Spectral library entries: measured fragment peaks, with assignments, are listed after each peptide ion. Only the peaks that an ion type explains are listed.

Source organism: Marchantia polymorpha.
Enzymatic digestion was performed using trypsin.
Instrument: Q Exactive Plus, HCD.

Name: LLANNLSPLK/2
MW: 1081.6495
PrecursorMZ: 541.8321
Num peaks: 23
129.102 9 y1-18
130.086 7 y1-17
147.113 18 y1
157.133 5 LA-28 internal
185.128 5 LA internal
186.086 4 AN internal
199.180 100 a2
227.175 44 b2
228.134 4 NL internal
260.196 3 y2
298.212 3 b3
300.130 4 ANN internal
357.249 39 y3
413.214 3 LANN internal
444.281 20 y4
557.364 6 y5
671.407 9 y6
768.418 3 y7-17
785.447 24 y7
838.475 3 y8-18
839.462 7 y8-17
856.486 88 y8
969.576 17 y9
P(correct): 0.99